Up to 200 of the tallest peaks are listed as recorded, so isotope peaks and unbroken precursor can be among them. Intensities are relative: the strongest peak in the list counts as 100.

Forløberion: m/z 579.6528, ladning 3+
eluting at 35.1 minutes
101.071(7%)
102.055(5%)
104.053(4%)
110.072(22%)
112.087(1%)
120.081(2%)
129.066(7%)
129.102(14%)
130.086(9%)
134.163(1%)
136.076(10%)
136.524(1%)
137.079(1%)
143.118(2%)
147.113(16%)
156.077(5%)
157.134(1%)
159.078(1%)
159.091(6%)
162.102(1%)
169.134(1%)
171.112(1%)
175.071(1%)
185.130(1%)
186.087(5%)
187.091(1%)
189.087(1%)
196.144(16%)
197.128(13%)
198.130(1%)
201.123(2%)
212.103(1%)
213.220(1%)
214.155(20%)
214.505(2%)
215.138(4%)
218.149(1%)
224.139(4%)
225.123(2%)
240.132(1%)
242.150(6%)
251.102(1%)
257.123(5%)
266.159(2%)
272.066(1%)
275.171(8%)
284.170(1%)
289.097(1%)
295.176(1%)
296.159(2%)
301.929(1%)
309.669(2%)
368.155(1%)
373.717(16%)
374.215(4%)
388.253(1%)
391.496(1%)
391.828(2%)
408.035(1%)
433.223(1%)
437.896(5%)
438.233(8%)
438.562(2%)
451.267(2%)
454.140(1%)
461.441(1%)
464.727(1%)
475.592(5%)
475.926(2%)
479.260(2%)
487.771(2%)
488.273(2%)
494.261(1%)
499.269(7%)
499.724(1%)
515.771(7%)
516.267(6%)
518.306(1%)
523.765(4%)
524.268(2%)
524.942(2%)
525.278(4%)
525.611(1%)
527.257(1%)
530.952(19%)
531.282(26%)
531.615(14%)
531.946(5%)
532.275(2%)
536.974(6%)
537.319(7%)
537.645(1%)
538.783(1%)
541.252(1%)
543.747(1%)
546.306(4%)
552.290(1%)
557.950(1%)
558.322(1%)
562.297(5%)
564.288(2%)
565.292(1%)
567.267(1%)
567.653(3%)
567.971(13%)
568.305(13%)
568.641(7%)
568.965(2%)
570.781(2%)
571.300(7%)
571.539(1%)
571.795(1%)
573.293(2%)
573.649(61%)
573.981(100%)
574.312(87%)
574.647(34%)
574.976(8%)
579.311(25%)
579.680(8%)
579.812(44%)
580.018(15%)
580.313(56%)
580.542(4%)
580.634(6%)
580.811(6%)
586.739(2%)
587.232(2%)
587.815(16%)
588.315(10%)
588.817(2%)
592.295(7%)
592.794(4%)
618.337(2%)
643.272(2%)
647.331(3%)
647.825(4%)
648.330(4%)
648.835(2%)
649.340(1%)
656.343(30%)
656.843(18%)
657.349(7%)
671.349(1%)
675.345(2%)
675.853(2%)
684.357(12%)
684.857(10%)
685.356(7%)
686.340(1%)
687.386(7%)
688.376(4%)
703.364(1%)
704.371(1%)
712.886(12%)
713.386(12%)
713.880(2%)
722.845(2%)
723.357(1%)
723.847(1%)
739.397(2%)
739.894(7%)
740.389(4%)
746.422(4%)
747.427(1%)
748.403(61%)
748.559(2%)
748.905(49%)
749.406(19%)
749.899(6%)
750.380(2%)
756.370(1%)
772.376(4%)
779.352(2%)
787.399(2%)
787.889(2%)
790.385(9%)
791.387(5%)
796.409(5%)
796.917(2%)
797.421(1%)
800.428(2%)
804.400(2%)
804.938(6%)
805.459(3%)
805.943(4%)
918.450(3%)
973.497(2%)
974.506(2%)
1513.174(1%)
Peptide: QIALHAELDRRASEK - almost certain, 99%
Calculated monoisotopic mass: 1735.9329 Da | Mass error: +2.1 ppm | Explained intensity: 55% | From protein: DCC-interacting protein 13-alpha (Appl1, Q8K3H0) | Organism: Mus musculus | Order not shown by the fragments: L8-D9, R10-E14
Interpreted peaks:
- 573.981: parent-NH3+++
- 574.312: parent-NH3+++ isotope
- 573.649: parent-H2O+++
- 748.403: y13++
- 748.905: y13++ isotope
- 574.647: parent-NH3+++ 2nd isotope
- 656.343: y11++
- 110.072: immonium H
- 214.155: a2
- 749.406: y13++ 2nd isotope
- 656.843: y11++ isotope
- 587.815: y10++
- 373.717: y6++
- 147.113: y1
- 129.102: y1-H2O
- 713.386: y12++ isotope
- 712.886: y12++
- 588.315: y10++ isotope
- 130.086: y1-NH3
- 574.976: parent-NH3+++ 3rd isotope
- 499.269: y13+++
- 657.349: y11++ 2nd isotope
- 739.894: y13-NH3++
- 101.071: a1
- 804.938: y14++
- 242.150: b2
- 102.055: immonium E
- 475.592: y12+++
- 648.330: y11-NH3++ isotope
- 647.825: y11-NH3++
- 224.139: b2-H2O
- 374.215: y6++ isotope
- 546.306: b5-NH3
- 746.422: y6
- 740.389: y13-NH3++ isotope
- 647.331: y11-H2O++
- 296.159: b3-NH3
- 648.835: y11-NH3++ 2nd isotope
- 973.497: b9-H2O
- 488.273: y8++ isotope
- 974.506: b9-H2O isotope
- 487.771: y8++
- 573.293: y5-NH3
- 475.926: y12+++ isotope
- 225.123: b2-NH3
- 588.817: y10++ 2nd isotope
- 787.399: b14-NH3++
- 739.397: y13-H2O++
- 479.260: y8-NH3++
- 552.290: y9++
- 649.340: y11-NH3++ 3rd isotope
- 157.134: internal-IA-CO
- 747.427: y6 isotope
- 704.371: y12-NH3++
- 295.176: b3-H2O
- 112.087: immonium R-NH3
- 159.078: internal-AS
- 185.130: internal-IA

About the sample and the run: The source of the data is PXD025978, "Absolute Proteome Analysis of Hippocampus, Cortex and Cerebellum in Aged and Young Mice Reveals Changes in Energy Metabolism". The sample originates from Mus musculus. The sample: strain: C57BL/10J; extract: SDS lysate, MED FASP LysC and trypsin digest. Enzyme used for proteolysis: trypsin. Peptides were fragmented with HCD and the spectra were recorded on Q Exactive HF.